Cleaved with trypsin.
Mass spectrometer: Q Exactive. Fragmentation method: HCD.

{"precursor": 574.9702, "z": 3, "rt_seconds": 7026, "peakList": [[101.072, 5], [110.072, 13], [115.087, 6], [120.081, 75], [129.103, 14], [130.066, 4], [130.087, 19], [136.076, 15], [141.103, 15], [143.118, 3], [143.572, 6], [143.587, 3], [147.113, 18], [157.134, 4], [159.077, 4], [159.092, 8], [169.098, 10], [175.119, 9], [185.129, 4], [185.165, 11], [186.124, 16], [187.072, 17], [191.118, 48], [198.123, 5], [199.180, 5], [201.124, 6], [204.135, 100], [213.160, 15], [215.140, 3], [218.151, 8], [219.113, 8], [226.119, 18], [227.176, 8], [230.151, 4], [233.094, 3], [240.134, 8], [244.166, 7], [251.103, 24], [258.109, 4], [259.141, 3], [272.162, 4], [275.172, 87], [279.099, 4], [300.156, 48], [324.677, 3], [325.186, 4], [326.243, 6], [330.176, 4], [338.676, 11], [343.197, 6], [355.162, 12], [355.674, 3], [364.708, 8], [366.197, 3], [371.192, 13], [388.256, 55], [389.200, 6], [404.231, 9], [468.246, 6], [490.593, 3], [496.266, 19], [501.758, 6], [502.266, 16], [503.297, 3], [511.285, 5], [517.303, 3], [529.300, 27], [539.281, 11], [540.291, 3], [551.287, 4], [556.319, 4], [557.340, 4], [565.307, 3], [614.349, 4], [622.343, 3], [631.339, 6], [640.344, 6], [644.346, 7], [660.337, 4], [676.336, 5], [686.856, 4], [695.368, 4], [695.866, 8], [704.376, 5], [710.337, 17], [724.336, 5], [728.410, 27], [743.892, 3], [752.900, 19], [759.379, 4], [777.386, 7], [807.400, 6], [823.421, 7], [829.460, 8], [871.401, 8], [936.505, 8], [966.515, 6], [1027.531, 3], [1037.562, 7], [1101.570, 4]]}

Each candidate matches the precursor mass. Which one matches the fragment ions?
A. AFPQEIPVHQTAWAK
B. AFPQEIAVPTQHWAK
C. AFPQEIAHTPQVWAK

Choice C, AFPQEIAHTPQVWAK. Matches among the b and y ions: 9 for A, 10 for B and 14 for C.

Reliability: very high, 99%
Peaks accounted for: imm(Q) = 101.07; imm(H) = 110.07; imm(F) = 120.08; y1-18 = 129.10; y1-17 = 130.09; y1 = 147.11; imm(W) = 159.09; a2 = 191.12; y2-17 = 201.12; y2 = 218.15; b2 = 219.11; internal-PQV = 325.19; internal-PQE = 355.16; y6^2+ = 364.71; internal-QEI = 371.19; y3 = 404.23; internal-PQEI = 468.25; y13^3+ = 502.27; y4 = 503.30; internal-PQEIA = 539.28; y11-18^2+ = 631.34; y11^2+ = 640.34; b12^2+ = 660.34; y12-18^2+ = 695.37; y12-17^2+ = 695.87; y12^2+ = 704.38; y6 = 728.41; y13-18^2+ = 743.89; y13^2+ = 752.90; y7 = 829.46; y8 = 966.52; y9 = 1037.56